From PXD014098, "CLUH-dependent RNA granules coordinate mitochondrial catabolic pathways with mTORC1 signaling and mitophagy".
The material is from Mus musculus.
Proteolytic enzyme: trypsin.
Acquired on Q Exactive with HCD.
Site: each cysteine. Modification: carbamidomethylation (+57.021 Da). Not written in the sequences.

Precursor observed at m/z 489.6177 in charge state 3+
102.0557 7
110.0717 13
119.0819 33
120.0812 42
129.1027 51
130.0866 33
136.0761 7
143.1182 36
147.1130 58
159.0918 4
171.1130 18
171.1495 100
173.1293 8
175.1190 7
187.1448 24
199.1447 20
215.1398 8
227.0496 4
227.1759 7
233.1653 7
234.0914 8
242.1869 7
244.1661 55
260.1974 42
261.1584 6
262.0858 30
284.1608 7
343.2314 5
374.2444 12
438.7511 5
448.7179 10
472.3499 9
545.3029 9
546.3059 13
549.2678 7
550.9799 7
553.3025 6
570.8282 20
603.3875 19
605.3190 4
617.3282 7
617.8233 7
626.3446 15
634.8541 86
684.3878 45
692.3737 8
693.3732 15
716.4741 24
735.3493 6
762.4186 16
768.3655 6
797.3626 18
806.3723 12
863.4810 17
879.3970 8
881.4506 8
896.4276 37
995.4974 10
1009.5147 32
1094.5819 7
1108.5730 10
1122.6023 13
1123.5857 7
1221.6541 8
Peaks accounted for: 147.1130 (y1); 260.1974 (y2); 187.1448 (y3^2); 472.3499 (y4); 570.8282 (y9^2); 634.8541 (y10^2); 684.3878 (y11^2); 199.1447 (b2); 995.4974 (b8); 129.1027 (y1-18); 130.0866 (y1-17); 242.1869 (y2-18); 626.3446 (y10-17^2); 171.1495 (a2); 227.1759 (int(IL)); 120.0812 (immonium F); 136.0761 (immonium Y)
Ranking:
1. VVQSFRYDVILK [99%]
Monoisotopic mass: 1465.8293 Da
Matched intensity: 48%
Bonds covered: 7 of 11
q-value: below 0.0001
Species: Mus musculus
Order taken from the database: S4-D8